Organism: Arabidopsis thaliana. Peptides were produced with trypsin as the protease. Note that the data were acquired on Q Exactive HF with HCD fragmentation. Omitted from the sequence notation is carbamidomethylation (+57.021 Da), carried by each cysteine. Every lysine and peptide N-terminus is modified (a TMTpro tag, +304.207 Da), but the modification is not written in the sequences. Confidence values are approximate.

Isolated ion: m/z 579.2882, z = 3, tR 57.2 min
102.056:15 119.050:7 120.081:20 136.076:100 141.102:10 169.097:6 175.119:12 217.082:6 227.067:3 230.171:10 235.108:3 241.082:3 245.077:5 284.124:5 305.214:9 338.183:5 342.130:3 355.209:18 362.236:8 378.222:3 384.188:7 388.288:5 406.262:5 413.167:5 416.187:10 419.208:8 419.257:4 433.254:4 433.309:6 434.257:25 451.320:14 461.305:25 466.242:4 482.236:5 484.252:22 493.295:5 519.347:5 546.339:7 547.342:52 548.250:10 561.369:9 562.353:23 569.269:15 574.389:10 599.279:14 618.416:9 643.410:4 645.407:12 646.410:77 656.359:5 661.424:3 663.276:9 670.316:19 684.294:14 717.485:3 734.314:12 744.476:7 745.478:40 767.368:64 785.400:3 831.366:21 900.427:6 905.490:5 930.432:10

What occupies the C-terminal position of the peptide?
Arginine (R)

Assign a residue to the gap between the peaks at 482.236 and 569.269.
Difference 87.033, in line with serine (S) (residue mass 87.032).

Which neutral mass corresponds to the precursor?
1734.843 Da [(m/z − 1.00728) × 3].

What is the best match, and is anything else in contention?
GVISEDFN(+0.98)SYGSR 0.99

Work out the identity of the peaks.
y1 = 175.119 | y4 = 482.236 | y5 = 569.269 | y6 = 684.294 | y7 = 831.366 | y7(2+) = 416.187 | b1 = 362.236 | b2 = 461.305 | b3 = 574.389 | b4 = 661.424 | b6 = 905.490 | b4-H2O = 643.410 | a2 = 433.309 | immonium E = 102.056 | immonium F = 120.081 | immonium Y = 136.076 | cleaved tag = 305.214

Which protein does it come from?
Aconitate hydratase 2, mitochondrial (ACO2, Q94A28), residues 801 to 813 (shared; other genes: 2).

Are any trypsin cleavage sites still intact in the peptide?
None.